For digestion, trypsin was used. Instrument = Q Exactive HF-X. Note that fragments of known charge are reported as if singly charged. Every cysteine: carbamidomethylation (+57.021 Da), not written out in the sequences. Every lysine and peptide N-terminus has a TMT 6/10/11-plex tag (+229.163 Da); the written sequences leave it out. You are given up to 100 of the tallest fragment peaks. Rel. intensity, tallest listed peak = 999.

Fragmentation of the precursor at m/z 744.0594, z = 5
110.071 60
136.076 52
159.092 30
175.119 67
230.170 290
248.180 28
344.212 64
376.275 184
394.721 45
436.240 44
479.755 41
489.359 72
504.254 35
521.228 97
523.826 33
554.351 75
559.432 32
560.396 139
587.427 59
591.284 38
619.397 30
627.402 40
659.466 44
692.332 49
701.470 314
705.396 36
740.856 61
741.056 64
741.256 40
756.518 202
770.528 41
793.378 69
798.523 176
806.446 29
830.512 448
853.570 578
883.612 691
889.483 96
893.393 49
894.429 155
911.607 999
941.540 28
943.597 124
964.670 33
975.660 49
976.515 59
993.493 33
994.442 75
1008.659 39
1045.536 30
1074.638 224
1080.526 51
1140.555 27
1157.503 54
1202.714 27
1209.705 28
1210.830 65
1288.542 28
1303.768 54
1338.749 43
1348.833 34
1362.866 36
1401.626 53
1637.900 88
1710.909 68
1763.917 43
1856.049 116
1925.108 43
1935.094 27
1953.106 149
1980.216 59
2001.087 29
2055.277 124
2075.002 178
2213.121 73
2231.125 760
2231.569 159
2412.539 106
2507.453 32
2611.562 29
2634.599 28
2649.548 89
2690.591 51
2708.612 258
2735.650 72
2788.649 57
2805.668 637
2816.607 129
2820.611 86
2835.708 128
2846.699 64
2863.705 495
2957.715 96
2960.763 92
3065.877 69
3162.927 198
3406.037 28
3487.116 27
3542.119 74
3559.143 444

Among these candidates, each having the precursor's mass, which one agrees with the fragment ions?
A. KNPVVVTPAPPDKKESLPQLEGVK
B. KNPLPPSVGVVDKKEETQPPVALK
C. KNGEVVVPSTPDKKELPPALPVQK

Answer B: KNPLPPSVGVVDKKEETQPPVALK. In terms of matched b and y ions, the counts are 4 for A, 20 for B and 4 for C.

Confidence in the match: 0.99
Matched peaks:
- 230.170: tag ion
- 376.275: y1
- 489.359: y2
- 559.432: a1
- 560.396: y3
- 587.427: b1
- 659.466: y4
- 701.470: b2
- 756.518: y5
- 770.528: a3
- 798.523: b3
- 853.570: y6
- 883.612: a4
- 911.607: b4
- 1008.659: b5
- 1348.833: b9
- 2055.277: y12
- 2611.562: y18
- 2634.599: b16
- 2690.591: y19-H2O
- 2708.612: y19
- 2735.650: b17
- 2788.649: y20-NH3
- 2805.668: y20
- 2835.708: a18
- 2846.699: b18-NH3
- 2863.705: b18
- 2960.763: b19